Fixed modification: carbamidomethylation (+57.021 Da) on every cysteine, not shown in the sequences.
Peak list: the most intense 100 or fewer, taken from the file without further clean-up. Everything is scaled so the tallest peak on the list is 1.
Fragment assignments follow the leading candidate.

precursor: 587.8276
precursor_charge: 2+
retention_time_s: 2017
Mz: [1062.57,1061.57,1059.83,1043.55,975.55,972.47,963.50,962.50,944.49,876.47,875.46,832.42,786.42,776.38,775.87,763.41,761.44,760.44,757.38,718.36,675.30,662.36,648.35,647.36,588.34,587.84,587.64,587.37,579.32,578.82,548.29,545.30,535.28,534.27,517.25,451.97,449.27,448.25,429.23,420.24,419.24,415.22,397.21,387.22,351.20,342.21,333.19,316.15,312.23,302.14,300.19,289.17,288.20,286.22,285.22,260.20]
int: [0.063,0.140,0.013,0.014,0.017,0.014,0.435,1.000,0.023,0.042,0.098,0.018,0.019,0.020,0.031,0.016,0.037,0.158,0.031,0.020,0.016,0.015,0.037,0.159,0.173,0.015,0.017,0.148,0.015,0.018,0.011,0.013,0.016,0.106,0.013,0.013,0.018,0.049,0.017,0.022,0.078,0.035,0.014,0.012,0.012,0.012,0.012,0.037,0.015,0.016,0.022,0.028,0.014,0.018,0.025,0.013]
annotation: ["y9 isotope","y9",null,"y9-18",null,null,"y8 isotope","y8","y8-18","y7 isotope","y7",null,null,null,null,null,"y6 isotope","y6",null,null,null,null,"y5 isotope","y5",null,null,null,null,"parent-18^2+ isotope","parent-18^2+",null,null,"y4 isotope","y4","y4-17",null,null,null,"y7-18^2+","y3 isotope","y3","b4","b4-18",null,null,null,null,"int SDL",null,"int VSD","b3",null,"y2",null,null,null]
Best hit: IVSDLLDMIR 99%
PTMs: none; Molecular formula: C51H91N13O16S; Calculated mass: 1173.6427 Da; Error: -1.8 ppm; Intensity explained: 76%; Backbone bonds with an ion: 8 of 9; Precursor neutral mass: 1173.641 Da

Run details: The biological source of the sample is Myxococcus xanthus. Recorded for this sample: material: cells; treatment: biotin 100 µM and cephalexin 35 µg/ml; time: 4 h; medium: 1% CTT liquid medium; extract: streptavidin enrichment of biotinylated proteins, on-bead tryptic digest. Digest: trypsin. Acquisition details: instrument Orbitrap Exploris 480, fragmentation HCD.